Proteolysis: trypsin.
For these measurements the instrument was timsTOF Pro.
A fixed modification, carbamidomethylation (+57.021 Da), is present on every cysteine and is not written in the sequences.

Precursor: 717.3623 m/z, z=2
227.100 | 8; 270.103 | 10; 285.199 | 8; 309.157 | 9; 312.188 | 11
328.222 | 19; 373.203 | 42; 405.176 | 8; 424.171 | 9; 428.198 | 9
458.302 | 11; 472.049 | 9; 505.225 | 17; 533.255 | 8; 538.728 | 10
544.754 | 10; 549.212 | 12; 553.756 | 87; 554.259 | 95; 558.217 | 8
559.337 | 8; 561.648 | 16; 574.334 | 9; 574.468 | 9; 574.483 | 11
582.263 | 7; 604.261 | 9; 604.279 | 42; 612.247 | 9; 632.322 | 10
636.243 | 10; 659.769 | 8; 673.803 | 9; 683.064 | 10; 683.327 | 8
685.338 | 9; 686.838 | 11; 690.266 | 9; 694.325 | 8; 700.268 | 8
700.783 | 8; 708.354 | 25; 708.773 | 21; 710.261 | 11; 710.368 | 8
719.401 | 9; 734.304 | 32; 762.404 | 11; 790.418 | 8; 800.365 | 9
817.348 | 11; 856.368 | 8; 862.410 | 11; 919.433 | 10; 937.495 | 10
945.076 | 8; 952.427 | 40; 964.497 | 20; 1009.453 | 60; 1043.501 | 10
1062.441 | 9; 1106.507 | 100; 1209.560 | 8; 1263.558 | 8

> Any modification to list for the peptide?
Nope.

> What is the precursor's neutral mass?
The neutral mass is 1432.710 Da, from (m/z − 1.00728) × 2.

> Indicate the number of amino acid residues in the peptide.
Residue count: 13.

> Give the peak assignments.
y3 = 373.203, y5 = 683.327, y7++ = 428.198, y8 = 952.427, y9 = 1009.453, y9++ = 505.225, y10 = 1106.507, y10++ = 553.756, y11++ = 604.279, b3 = 328.222, y10-H2O++ = 544.754, b10-H2O = 1043.501, precursor-H2O++ = 708.354, internal-PE = 227.100, internal-PGD = 270.103, internal-LTP = 312.188, y10++ iso1 = 554.259

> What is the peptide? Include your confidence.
{"LLTPGPGDYFPEK": "99%"}

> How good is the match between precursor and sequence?
Calculated m/z: 717.3692; error: -9.6 ppm.

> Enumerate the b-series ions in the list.
b3.